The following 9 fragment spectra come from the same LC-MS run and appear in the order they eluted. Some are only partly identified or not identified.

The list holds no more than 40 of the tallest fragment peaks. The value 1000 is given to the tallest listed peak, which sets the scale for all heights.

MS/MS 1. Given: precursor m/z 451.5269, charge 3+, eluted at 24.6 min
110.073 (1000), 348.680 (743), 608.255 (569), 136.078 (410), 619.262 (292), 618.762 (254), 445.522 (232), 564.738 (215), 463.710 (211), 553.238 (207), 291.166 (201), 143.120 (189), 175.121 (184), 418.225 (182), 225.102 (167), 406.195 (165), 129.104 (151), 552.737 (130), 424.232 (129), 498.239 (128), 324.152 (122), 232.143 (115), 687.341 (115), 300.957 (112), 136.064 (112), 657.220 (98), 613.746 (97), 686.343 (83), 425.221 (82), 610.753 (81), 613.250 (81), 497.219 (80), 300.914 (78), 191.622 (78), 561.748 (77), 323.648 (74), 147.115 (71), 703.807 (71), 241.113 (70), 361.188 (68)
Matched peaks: immonium H (110.073); immonium Y (136.078); y1+ (175.121); b2+ (225.102); y4++ (291.166); y5++ (348.680); y6++ (406.195); y3+ (425.221); precursor-H2O+++ (445.522); y7++ (463.710); y9++ (564.738); y10++ (608.255); b6+ (657.220)
What it could be:
1) HSSDDDDRSYR - 99%
Mods: none
Chemical formula: C52H77N19O24
Bond coverage: 8 of 10
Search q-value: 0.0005
Measured neutral mass: 1351.559 Da

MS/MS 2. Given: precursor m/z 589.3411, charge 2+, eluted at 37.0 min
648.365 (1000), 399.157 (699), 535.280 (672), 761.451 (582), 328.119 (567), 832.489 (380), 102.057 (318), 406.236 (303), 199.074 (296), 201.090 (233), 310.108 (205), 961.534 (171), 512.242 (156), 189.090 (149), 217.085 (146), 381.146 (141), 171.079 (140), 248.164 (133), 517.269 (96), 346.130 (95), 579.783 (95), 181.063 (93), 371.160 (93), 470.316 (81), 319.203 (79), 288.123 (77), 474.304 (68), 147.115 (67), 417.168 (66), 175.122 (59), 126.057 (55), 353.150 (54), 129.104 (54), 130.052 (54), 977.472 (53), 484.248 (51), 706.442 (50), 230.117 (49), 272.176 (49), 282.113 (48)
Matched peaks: y1+ (175.122); b3+ (230.117); y4+ (470.316); y6+ (706.442)
What it could be:
1) TGAIEHVPVVR - 25%
Measured neutral mass: 1176.668 Da

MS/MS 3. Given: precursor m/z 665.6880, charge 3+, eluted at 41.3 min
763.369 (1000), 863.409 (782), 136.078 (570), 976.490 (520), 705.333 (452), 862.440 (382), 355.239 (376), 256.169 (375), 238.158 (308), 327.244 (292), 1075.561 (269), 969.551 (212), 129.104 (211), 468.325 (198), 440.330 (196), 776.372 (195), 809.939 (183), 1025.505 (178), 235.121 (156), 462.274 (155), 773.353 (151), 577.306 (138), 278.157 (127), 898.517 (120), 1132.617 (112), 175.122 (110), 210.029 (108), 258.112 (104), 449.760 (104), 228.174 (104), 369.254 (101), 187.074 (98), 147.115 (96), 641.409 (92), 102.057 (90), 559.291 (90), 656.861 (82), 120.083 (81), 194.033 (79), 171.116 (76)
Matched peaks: immonium E (102.057); immonium Y (136.078); y1+ (175.122); int(AGE) (258.112); b9++ (449.760); y4+ (462.274); y5-H2O+ (559.291); y5+ (577.306); b6+ (641.409); y7+ (763.369); y8+ (862.440); b9+ (898.517); b10+ (969.551); y9+ (1025.505); b11+ (1132.617)
What it could be:
1) NKVTVVAGEAYVGEDSSIR with an M+1 precursor - 90%
Mods: none
Chemical formula: C85H140N24O31
Bond coverage: 8 of 18
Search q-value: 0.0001
Protein match: Dihydrolipoyl dehydrogenase (lpdA, A0A1D2LH46)
Measured neutral mass: 1994.042 Da (M+1 peak)

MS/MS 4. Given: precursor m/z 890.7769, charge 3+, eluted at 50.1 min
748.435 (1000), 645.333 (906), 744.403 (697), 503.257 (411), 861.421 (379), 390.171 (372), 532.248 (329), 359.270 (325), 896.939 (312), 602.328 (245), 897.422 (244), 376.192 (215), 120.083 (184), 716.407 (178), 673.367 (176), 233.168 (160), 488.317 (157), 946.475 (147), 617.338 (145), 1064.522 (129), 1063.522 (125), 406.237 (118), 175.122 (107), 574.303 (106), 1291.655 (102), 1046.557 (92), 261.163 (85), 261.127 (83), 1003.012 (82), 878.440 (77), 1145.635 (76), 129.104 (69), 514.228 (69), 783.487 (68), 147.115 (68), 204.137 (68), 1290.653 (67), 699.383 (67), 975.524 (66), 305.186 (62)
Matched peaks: immonium F (120.083); y1+ (175.122); y16++ (861.421); y17++ (896.939); y18++ (946.475); y19++ (1003.012)
What it could be:
1) ESFETALVAPSGNQGFGLSKEESER with an M+1 precursor - 60%
Measured neutral mass: 2669.309 Da (M+1 peak)

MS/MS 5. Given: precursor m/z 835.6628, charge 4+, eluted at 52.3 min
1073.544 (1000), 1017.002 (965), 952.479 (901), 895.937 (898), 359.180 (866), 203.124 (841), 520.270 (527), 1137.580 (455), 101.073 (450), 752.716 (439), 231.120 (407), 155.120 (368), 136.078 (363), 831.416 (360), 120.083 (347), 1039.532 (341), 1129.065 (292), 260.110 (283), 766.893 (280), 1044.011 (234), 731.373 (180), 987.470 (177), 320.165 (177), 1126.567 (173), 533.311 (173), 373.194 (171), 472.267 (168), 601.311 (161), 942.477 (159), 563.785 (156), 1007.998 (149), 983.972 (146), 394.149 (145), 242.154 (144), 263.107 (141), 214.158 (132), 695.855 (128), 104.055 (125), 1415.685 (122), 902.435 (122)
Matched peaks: immonium Q (101.073); immonium M (104.055); immonium F (120.083); immonium Y (136.078); b2+ (263.107); b3+ (394.149); y11++ (520.270); y12++ (563.785); b15++ (902.435); y10+ (942.477); b16++ (983.972); y11+ (1039.532); y12+ (1126.567); b12+ (1415.685)
What it could be:
1) DFMLETAKDNHIPYQYFVSPGGTDAGTVHK with an M+1 precursor - 90%
Mods: none
Chemical formula: C150H220N38O47S
Bond coverage: 8 of 29
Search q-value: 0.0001
Measured neutral mass: 3338.622 Da (M+1 peak)

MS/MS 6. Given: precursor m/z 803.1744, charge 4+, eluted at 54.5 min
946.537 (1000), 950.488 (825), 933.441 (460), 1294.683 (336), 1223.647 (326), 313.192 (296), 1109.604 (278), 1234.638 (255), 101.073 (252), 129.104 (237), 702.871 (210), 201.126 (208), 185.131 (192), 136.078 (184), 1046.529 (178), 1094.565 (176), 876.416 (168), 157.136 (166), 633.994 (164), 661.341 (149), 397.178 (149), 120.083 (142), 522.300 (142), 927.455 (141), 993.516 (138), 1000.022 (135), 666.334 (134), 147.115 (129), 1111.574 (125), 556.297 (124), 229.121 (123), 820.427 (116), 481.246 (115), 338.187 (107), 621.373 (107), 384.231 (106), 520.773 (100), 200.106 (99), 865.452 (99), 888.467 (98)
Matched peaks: immonium Q (101.073); y1-H2O+ (129.104); immonium Y (136.078); y1+ (147.115); a2+ (201.126); b2+ (229.121); int(KPS) (313.192); b4-H2O+ (397.178); y16+++ (633.994); int(PYYNK) (666.334); y14++ (820.427); b10+ (927.455); y16++ (950.488); y17++ (1000.022); b12+ (1111.574); y11+ (1234.638)
What it could be:
1) EVADLGADGVLAVVPYYNKPSQAGIYAHYK with an M+1 precursor - 65%
2) EVAN[Deamidated]LGADGVLAVVPYYNKPSQAGIYAHYK with an M+1 precursor - 25%
Measured neutral mass: 3208.668 Da (M+1 peak)

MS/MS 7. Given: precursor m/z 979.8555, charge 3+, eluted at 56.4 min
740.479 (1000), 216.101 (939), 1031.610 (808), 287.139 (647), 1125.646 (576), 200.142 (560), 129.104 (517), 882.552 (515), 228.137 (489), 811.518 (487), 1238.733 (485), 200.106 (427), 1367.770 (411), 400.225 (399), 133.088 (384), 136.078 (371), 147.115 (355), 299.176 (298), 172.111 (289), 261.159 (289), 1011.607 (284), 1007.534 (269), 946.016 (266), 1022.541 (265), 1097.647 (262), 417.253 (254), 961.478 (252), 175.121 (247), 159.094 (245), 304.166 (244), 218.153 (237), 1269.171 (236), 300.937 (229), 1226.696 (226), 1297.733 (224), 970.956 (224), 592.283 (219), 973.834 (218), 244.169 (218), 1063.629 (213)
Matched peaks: y1-H2O+ (129.104); immonium Y (136.078); y1+ (147.115); b2+ (216.101); int(GVA) (228.137); y2+ (261.159); b3+ (287.139); b4+ (400.225); y18++ (1022.541); y9+ (1063.629); y10+ (1226.696); y22++ (1269.171); y11+ (1297.733)
What it could be:
1) NTALYTTKPNYESGVAYAIDKYVLNK with an M+1 precursor - 90%
Mods: none
Chemical formula: C134H206N32O42
Bond coverage: 9 of 25
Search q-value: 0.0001
Protein match: Cof-type HAD-IIB family hydrolase (CNY62_03875, A0A1D2L2V6)
Measured neutral mass: 2936.545 Da (M+1 peak)

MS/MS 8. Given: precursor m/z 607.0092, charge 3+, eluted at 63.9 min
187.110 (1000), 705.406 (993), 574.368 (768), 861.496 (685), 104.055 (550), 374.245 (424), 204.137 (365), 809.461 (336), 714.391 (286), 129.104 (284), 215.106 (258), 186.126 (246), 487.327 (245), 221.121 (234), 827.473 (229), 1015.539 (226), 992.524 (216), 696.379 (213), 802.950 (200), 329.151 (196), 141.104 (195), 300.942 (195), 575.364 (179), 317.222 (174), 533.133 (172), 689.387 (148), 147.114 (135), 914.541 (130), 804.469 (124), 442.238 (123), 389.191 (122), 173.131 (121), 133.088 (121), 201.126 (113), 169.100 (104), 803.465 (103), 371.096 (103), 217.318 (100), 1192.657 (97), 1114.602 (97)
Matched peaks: immonium M (104.055); y1-H2O+ (129.104); y1+ (147.114); int(SI-CO) (173.131); y2-H2O+ (186.126); a2+ (187.110); int(SI) (201.126); y2+ (204.137); b2+ (215.106); y3+ (317.222); b3+ (329.151); y4+ (374.245); int(SIMG) (389.191); b4+ (442.238); y5+ (487.327); y6+ (574.368); y13++ (689.387); b6-H2O+ (696.379); y7+ (705.406); b6+ (714.391); y15++ (802.950); y8+ (804.469); b7-H2O+ (809.461); b7+ (827.473); y9+ (861.496); y10+ (992.524); b9+ (1015.539); b10+ (1114.602); y12+ (1192.657)
What it could be:
1) DVNLK[Carbamidomethyl]SIMGVMSLGIGK - 90%
Mods: carbamidomethylation on K5
Chemical formula: C78H139N21O24S2
Bond coverage: 15 of 16
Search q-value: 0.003
Protein match: Phosphocarrier protein HPr (ptsH, A0A1D2KKG1)
Measured neutral mass: 1818.006 Da

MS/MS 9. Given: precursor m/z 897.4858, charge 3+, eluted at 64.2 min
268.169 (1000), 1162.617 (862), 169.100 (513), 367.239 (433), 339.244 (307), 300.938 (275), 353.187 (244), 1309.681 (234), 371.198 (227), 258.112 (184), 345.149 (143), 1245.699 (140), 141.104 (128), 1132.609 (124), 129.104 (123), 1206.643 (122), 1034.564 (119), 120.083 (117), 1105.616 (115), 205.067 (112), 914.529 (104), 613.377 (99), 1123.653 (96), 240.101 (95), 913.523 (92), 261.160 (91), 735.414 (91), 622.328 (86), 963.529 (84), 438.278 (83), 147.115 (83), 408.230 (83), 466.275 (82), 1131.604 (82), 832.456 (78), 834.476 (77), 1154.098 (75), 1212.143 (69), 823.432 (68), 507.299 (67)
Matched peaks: immonium F (120.083); y1-H2O+ (129.104); a2+ (141.104); y1+ (147.115); b2+ (169.100); y2+ (261.160); b3+ (268.169); a4+ (339.244); b4+ (367.239); int(AAEV) (371.198); y3+ (408.230); y4+ (507.299); y5+ (622.328); y6+ (735.414); y7+ (834.476); y8+ (963.529); y9+ (1034.564); y20-NH3++ (1154.098); y20++ (1162.617); y11+ (1206.643); y21++ (1212.143)
What it could be:
1) PAVVPYLMEKENLTAAEVIDVFNK - 99%
Mods: none
Chemical formula: C123H196N28O37S
Bond coverage: 13 of 23
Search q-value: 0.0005
Protein match: Acetate kinase (ackA, A0A1D2LLN0)
Measured neutral mass: 2689.436 Da

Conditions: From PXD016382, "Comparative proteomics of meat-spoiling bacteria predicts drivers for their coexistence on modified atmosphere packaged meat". Conditions of this sample: material: bacterial cells; medium: meat simulation medium; time: exponential growth phase. Proteolysis: trypsin. Precursors were fragmented using HCD; instrument: Q Exactive HF-X.